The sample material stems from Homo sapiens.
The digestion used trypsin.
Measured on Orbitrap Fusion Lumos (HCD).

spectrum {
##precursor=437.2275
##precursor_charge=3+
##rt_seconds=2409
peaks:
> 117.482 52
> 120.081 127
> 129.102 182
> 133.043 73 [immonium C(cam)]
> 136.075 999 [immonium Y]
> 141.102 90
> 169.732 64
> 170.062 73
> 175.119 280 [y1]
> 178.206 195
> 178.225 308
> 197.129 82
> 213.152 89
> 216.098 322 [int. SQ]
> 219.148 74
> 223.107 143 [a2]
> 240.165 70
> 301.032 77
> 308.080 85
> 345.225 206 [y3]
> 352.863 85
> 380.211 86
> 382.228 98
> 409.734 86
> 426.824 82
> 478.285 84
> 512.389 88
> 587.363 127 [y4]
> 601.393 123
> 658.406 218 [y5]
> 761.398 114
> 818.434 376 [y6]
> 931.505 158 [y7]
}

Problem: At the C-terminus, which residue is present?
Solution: Arginine, written R.

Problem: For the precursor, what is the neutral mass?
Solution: 1308.661 Da, where the mass equals 3 times (m/z − 1.00728).

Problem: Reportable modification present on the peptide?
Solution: Yes - carbamidomethylation on C5 and a diglycine remnant of ubiquitin on K7.

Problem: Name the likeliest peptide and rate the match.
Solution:
1. YSQIC(+57.02)AK(+114.04)AVR (0.99)

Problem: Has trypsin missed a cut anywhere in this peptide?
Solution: Zero missed sites.

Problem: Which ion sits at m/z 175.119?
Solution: The signal at m/z 175.119 corresponds to y1, namely the last residue (R), charge 1+.